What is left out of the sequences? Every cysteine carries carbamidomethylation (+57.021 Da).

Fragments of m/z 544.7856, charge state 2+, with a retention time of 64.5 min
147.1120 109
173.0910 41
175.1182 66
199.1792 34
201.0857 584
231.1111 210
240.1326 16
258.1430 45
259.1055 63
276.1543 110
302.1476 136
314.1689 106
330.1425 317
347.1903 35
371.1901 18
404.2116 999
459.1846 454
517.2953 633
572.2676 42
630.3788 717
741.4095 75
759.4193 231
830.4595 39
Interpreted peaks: 147.11 (y1 +K); 276.15 (y2 +E); 347.19 (y3 +A); 404.21 (y4 +G); 517.30 (y5 +I); 630.38 (y6 +L); 759.42 (y7 +E); 830.46 (y8 +A); 259.11 (b2 +(pyro)-QF); 330.14 (b3 +A); 459.18 (b4 +E); 572.27 (b5 +L); 258.14 (y2-H2O); 741.41 (y7-H2O); 231.11 (a2); 302.15 (a3); 173.09 (int(AE-CO)); 201.09 (int(AE)); 314.17 (int(AEL)); 371.19 (int(IGAE))
Best match: (pyro)-QFAELIGAEK
Probability correct: 0.99
Mods: cyclisation to pyroglutamate on the N-terminus
Monoisotopic mass: 1087.5550 Da
Share of listed intensity explained: 98%
Bond coverage: 8 of 9
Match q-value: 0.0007
Order not shown by the fragments: Q1-F2

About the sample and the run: Calculus decalcified in EDTA; proteins digested with trypsin by filter-aided sample preparation or SP3; C18 StageTip cleanup; nanoLC-MS/MS on a C18 HSS T3 column, data-dependent HCD on a Q Exactive HF or a Q Exactive. Sample details: organism: Homo sapiens; material: dental calculus (ancient). Cleaved with trypsin. Instrument = Q Exactive HF.